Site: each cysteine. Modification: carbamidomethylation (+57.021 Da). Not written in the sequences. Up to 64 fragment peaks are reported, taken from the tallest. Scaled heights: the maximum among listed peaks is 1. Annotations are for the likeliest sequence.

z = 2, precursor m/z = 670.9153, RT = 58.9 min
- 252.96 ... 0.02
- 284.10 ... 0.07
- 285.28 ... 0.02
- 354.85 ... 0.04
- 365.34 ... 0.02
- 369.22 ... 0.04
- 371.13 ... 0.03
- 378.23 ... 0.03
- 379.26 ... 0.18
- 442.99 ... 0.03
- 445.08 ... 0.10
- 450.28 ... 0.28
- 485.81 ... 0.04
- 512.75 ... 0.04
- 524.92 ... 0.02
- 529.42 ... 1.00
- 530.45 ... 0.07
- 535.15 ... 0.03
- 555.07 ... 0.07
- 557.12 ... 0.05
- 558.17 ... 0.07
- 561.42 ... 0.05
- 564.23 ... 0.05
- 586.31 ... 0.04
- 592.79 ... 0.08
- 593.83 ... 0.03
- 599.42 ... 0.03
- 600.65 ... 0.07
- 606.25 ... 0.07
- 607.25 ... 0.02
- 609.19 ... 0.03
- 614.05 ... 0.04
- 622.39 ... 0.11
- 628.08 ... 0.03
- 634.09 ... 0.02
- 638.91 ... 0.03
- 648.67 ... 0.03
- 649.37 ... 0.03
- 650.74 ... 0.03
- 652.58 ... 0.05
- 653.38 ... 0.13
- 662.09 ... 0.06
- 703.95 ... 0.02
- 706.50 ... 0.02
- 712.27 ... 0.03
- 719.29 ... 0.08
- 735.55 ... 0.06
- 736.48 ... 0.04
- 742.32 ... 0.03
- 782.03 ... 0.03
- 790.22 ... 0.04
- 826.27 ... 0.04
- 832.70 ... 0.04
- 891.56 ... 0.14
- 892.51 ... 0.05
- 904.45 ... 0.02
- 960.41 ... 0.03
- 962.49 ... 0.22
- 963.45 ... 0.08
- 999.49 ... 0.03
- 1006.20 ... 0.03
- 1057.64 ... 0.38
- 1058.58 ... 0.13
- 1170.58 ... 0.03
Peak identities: y3 379.26, y4 450.28, y6 606.25, y7 719.29, y10 1057.64, y10++ 529.42, b3 284.10, b6 622.39, b7 735.55, b9 891.56, b10 962.49, y6 13C 607.25, b9 13C 892.51, b10 13C 963.45, y10 13C 1058.58
Interpretation: GLIPQLIGVAPEK[Label:13C(6)]
Conf.: confident, 98%
Other candidates: nothing close
Mods: a heavy SILAC label on K13; Monoisotopic mass: 1339.8171 Da; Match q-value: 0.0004; Observed mass: 1339.816 Da

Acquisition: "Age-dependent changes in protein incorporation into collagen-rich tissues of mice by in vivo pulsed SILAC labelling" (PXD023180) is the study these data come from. The origin of the sample is Mus musculus. Male mice were fed a heavy-lysine SILAC diet for 3-week pulses at different ages (weaning to 7 weeks, with or without a 3-week light chase; 12–15 weeks; 42–45 weeks). The study measured new protein incorporation into cartilage, bone, skin and plasma to follow proteome turnover during skeletal growth and ageing. The peptides result from digestion with trypsin. Fragmented using CID. Fragment tolerance: 0.5 m/z.